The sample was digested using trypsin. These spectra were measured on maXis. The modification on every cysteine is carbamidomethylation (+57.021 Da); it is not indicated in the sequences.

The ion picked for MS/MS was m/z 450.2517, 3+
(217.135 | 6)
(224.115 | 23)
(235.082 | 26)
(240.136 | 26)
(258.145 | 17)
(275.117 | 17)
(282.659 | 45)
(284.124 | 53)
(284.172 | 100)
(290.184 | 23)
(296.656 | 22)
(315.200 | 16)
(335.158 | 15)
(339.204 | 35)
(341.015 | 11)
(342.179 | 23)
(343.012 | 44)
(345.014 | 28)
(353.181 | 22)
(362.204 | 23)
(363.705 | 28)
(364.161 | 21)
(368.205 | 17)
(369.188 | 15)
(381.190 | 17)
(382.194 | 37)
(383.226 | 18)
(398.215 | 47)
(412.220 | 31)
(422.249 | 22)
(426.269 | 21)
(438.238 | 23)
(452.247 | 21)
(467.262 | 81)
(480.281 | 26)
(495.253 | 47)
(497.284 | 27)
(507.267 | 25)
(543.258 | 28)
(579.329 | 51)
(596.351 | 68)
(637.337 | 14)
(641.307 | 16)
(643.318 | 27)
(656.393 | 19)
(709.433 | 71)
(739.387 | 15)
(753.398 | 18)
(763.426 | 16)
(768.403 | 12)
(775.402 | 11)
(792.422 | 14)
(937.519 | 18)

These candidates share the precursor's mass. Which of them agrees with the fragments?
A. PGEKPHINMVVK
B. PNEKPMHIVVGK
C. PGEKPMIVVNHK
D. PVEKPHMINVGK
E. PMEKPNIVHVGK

The answer is C, PGEKPMIVVNHK. Matched ions (b and y): 3 for A, 0 for B, 9 for C, 0 for D and 0 for E.

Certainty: 0.99
Fragment assignments: 284.124 = b3, 284.172 = y2, 381.190 = y3-NH3, 398.215 = y3, 412.220 = b4, 426.269 = internal IVVN, 467.262 = b9-H2O++, 497.284 = y4, 579.329 = y5-NH3, 596.351 = y5, 709.433 = y6, 753.398 = b7, 937.519 = y8